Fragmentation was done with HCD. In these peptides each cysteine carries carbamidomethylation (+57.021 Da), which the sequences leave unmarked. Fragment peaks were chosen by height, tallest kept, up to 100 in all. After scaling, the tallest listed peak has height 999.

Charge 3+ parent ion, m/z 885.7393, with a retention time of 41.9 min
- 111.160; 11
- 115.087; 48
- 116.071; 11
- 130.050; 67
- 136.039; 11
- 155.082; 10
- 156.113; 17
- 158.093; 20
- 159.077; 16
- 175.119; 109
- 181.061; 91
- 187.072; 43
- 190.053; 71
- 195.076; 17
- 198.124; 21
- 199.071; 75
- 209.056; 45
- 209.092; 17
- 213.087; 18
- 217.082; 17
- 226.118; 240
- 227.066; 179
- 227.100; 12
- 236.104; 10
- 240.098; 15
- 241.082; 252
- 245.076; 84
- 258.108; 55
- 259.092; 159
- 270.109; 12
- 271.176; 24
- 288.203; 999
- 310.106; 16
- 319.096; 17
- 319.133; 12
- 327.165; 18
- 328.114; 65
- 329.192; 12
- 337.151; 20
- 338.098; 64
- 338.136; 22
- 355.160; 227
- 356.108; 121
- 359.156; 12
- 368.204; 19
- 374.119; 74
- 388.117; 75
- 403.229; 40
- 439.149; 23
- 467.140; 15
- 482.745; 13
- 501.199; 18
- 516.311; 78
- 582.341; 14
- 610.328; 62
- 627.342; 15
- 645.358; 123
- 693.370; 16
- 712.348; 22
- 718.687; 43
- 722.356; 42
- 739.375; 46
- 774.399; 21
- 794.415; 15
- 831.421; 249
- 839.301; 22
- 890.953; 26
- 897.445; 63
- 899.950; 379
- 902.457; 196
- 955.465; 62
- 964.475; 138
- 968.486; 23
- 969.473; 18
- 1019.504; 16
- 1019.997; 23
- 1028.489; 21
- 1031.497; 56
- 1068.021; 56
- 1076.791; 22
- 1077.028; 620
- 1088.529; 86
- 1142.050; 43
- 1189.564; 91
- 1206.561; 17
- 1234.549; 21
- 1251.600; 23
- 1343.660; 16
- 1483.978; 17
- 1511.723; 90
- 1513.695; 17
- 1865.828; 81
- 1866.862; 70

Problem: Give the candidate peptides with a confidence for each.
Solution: EDEEPQEPNRLETGEAGEELDLR
Confidence: very high

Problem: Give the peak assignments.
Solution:
  158.093 y1-NH3
  159.077 internal-TG
  175.119 y1
  187.072 internal-GE
  198.124 internal-PQ-CO
  217.082 a2
  226.118 internal-PQ
  227.066 b2-H2O
  240.098 internal-QE-H2O
  241.082 internal-EE-H2O
  245.076 b2
  258.108 internal-QE
  259.092 internal-EE
  271.176 y2-NH3
  288.203 y2
  337.151 internal-EPQ-H2O
  355.160 internal-EPQ
  356.108 b3-H2O
  359.156 internal-TGEA
  368.204 internal-PNR
  374.119 b3
  403.229 y3
  516.311 y4
  610.328 internal-PNRLE
  627.342 y5-H2O
  645.358 y5
  722.356 internal-PQEPNR
  774.399 y6
  831.421 y7
  839.301 b7-H2O
  890.953 y16-H2O^2
  899.950 y16^2
  902.457 y8
  955.465 y17-H2O^2
  964.475 y17^2
  1019.504 y18-H2O^2
  1019.997 y18-H2O^2 iso1
  1031.497 y9
  1068.021 y19-H2O^2
  1077.028 y19^2
  1088.529 y10
  1189.564 y11